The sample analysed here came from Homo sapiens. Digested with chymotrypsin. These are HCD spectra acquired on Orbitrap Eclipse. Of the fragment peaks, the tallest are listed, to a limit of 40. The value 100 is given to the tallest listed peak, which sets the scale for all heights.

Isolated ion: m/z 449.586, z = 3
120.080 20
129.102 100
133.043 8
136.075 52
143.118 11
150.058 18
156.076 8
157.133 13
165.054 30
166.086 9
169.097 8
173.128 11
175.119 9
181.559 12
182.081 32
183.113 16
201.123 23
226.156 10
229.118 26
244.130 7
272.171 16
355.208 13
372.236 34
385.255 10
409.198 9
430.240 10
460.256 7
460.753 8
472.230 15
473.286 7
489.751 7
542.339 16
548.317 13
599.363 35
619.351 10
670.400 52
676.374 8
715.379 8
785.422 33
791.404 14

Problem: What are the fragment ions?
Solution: 175.12 y1+ | 272.17 y2+ | 385.26 y3+ | 548.32 y4+ | 676.37 y5+ | 791.40 y6+ | 460.26 y7++ | 183.11 b2-NH3+ | 136.08 immonium Y | 460.75 y7++ isotope

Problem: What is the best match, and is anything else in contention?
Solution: KALDKDQYLPR, 99%

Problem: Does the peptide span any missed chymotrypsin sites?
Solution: Yes; the enzyme missed 2, after L3 and Y8.